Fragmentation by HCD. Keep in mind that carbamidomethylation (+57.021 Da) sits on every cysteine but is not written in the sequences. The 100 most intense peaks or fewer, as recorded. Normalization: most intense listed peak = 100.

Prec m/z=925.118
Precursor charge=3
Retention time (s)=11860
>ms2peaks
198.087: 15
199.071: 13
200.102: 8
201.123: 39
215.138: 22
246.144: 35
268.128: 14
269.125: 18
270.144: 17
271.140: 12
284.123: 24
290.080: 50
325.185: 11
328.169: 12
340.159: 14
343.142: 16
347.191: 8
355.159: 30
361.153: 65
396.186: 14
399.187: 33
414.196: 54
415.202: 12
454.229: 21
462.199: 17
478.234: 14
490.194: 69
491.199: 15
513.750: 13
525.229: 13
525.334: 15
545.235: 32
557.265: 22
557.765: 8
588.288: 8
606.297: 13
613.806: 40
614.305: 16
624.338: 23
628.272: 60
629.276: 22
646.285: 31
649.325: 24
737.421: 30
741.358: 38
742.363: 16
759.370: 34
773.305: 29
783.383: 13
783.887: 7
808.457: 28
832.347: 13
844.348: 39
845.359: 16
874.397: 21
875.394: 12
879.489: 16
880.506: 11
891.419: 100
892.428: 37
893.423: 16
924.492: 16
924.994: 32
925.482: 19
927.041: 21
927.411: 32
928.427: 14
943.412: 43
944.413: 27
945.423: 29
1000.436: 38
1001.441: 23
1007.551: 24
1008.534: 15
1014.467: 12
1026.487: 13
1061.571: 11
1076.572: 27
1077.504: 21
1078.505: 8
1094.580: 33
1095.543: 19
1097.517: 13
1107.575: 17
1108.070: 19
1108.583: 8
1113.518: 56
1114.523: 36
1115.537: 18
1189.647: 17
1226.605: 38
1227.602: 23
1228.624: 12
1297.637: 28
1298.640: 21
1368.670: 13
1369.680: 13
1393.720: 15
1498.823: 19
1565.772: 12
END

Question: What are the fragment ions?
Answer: 246.144: y2 +LN, 347.191: y3 +T, 478.234: y4 +M, 606.297: y5 +Q, 891.419: y8 +PST, 201.123: b2 +SL, 361.153: b3 +C, 490.194: b4 +E, 773.305: b7 +PGE, 844.348: b8 +A, 943.412: b9 +V, 1000.436: b10 +G, 1113.518: b11 +L, 1226.605: b12 +L, 1297.637: b13 +A, 1368.670: b14 +A, 588.288: y5-H2O, 874.397: y8-NH3, 343.142: b3-H2O, 1565.772: b16-H2O, 462.199: a4, 271.140: AAQ internal, 284.123: EPG internal, 355.159: PGEA internal, 414.196: PSTQ internal, 454.229: PGEAV internal, 545.235: PSTQM internal, 646.285: PSTQMT internal, 415.202: PSTQ internal M+1, 491.199: b4 M+1, 845.359: b8 M+1, 875.394: y8-NH3 M+1, 892.428: y8 M+1, 944.413: b9 M+1, 945.423: b9 M+2, 1001.441: b10 M+1, 1114.523: b11 M+1, 1227.602: b12 M+1, 1298.640: b13 M+1, 1369.680: b14 M+1

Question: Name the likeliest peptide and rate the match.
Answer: SLCEPGEAVGLLAAQSIGEPSTQMTLN
Confidence in the match: very strong

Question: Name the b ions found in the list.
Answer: b2, b3, b4, b7, b8, b9, b10, b11, b12, b13 and b14.